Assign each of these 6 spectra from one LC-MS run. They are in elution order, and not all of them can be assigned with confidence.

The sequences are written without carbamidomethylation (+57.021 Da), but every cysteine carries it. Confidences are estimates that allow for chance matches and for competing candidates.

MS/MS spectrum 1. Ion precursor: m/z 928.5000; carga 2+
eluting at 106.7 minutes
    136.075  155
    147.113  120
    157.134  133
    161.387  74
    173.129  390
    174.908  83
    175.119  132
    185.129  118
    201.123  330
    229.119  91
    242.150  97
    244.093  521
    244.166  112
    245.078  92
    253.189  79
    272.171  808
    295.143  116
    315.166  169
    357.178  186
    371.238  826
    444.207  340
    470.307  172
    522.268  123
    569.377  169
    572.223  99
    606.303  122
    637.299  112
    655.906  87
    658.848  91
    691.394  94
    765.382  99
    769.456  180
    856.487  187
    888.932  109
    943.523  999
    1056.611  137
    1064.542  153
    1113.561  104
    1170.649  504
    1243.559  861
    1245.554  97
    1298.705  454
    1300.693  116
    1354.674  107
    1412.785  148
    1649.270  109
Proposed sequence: TVNELQNLSSAEVVVPR isolated at M+1 (fairly confident, 90%)
Elemental formula: C79H135N23O28; Taxon: Homo sapiens
Identified fragments:
* 175.119 = y1
* 272.171 = y2
* 371.238 = y3
* 470.307 = y4
* 569.377 = y5
* 769.456 = y7
* 856.487 = y8
* 943.523 = y9
* 1056.611 = y10
* 1170.649 = y11
* 1298.705 = y12
* 201.123 = b2
* 315.166 = b3
* 444.207 = b4
* 173.129 = a2
* 229.119 = internal EV
* 242.150 = internal LQ
* 244.093 = internal NE
* 357.178 = internal NEL

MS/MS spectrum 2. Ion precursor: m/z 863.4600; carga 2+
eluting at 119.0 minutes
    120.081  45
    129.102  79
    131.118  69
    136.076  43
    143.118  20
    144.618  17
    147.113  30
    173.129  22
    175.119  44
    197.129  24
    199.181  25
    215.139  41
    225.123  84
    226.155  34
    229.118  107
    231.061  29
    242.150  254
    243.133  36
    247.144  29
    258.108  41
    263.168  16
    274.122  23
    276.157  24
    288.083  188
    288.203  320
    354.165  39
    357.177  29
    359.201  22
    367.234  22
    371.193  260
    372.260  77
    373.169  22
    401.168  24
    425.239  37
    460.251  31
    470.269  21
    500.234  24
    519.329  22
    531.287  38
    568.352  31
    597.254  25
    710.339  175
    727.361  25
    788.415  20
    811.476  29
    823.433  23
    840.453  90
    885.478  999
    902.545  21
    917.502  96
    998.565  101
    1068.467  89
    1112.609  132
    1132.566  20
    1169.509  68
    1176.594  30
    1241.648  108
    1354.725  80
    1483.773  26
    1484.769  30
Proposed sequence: IQELENLPGSLAGDLR isolated at M+1 (fairly confident, 90%)
Elemental formula: C74H125N21O26; Taxon: Homo sapiens
Identified fragments:
* 175.119 = y1
* 288.203 = y2
* 460.251 = y4
* 531.287 = y5
* 788.415 = y8
* 885.478 = y9
* 998.565 = y10
* 1112.609 = y11
* 1241.648 = y12
* 1354.725 = y13
* 1483.773 = y14
* 242.150 = b2
* 371.193 = b3
* 727.361 = b6
* 840.453 = b7
* 225.123 = b2-17
* 354.165 = b3-17
* 710.339 = b6-17
* 215.139 = internal EL-28
* 229.118 = internal DL
* 243.133 = internal EL
* 258.108 = internal QE
* 357.177 = internal LEN
* 500.234 = internal QELE
* 1484.769 = y14 isotope

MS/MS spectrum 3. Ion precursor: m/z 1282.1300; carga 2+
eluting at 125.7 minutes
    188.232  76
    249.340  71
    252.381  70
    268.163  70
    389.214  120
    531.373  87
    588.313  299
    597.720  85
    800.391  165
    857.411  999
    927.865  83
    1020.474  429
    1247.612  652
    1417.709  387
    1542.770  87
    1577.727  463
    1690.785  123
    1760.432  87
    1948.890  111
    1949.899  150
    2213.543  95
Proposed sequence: ITAQSIEELCAVNLYGPDAQVDR isolated at M+1 (fairly confident, 90%)
Elemental formula: C109H176N30O39S; Taxon: Homo sapiens
Identified fragments:
* 389.214 = y3
* 588.313 = y5
* 800.391 = y7
* 857.411 = y8
* 1020.474 = y9
* 1247.612 = y11
* 1417.709 = y13
* 1577.727 = y14
* 1948.890 = y17
* 1542.770 = b14
* 268.163 = b3-18
* 1949.899 = y17 isotope

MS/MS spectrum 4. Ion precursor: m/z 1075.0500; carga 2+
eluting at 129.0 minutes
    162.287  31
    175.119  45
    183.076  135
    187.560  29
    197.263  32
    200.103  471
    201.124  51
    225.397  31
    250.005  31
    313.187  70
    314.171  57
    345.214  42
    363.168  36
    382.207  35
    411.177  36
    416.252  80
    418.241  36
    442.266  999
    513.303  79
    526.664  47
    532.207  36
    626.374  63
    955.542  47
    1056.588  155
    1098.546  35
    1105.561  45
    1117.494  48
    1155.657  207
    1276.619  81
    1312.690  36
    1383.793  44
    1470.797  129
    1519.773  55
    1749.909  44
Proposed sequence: AQLSDYSDIVTTLDLAPPTK isolated at M+1 (fairly confident, 90%)
Elemental formula: C95H154N22O34; Taxon: Homo sapiens
Identified fragments:
* 345.214 = y3
* 442.266 = y4
* 513.303 = y5
* 955.542 = y9
* 1056.588 = y10
* 1155.657 = y11
* 1383.793 = y13
* 1470.797 = y14
* 200.103 = b2
* 313.187 = b3
* 626.374 = y12-17(2+)
* 183.076 = b2-17
* 382.207 = b4-18
* 1276.619 = b12-18
* 201.124 = internal LS

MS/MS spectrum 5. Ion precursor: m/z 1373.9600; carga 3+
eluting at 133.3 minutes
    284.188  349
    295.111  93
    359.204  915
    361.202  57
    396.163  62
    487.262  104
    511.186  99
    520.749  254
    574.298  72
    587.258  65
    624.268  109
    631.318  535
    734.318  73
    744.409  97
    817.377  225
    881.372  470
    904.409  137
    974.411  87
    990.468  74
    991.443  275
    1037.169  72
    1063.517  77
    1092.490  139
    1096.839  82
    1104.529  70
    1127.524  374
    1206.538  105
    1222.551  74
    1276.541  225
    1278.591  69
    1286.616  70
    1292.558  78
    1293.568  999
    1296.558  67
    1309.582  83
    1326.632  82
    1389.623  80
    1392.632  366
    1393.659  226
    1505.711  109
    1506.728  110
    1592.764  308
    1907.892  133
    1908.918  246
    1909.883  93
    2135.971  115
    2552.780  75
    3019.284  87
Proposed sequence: MYTDIQEPMLSAAQEQFGGNPFASLVSNTSSGEGSQPSR isolated at M+1 (leaning, 65%) or MYTDIQEPMLSAAQ[Deamidated]EQFGGNPFASLVSNTSSGEGSQPSR (doubtful, 10%) or MYTDIQEPMLSAAQEQ[Deamidated]FGGNPFASLVSNTSSGEGSQPSR (doubtful, 10%) or MYTDIQEPMLSAAQEQFGGN[Deamidated]PFASLVSNTSSGEGSQPSR (doubtful, 5%)
Taxon: Homo sapiens
Identified fragments (top candidate):
* 359.204 = y3
* 487.262 = y4
* 574.298 = y5
* 631.318 = y6
* 817.377 = y8
* 904.409 = y9
* 991.443 = y10
* 1092.490 = y11
* 1206.538 = y12
* 1293.568 = y13
* 1392.632 = y14
* 1505.711 = y15
* 1592.764 = y16
* 1907.892 = y19
* 2135.971 = y22
* 295.111 = b2
* 396.163 = b3
* 511.186 = b4
* 624.268 = b5
* 881.372 = b7
* 1222.551 = b10
* 1309.582 = b11
* 974.411 = y10-17
* 1276.541 = y13-17
* 734.318 = b6-18
* 1292.558 = b11-17

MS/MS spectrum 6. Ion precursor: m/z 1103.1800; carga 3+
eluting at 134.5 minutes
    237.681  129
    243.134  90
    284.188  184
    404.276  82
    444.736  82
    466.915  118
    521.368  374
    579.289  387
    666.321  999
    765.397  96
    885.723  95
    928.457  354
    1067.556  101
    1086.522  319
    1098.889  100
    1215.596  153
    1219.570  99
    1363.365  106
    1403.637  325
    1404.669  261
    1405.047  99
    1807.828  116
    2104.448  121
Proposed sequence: AMTPEQEETASLLSSVTQGMESAYVSPSGYR isolated at M+1 (tentative, 60%) or other (tentative, 40%)
Identified fragments:
* 579.289 = y5
* 666.321 = y6
* 765.397 = y7
* 928.457 = y8
* 1086.522 = y10
* 1403.637 = y13

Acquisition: The sample was obtained from Homo sapiens. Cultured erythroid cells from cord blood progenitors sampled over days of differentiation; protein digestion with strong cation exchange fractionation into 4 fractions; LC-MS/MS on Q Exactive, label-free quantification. Sample details: material: cord blood-derived erythroid cells; fraction: SCX fraction 2; method: Q Exactive, label-free. Digestion enzyme: trypsin. Peptide fragmentation: HCD.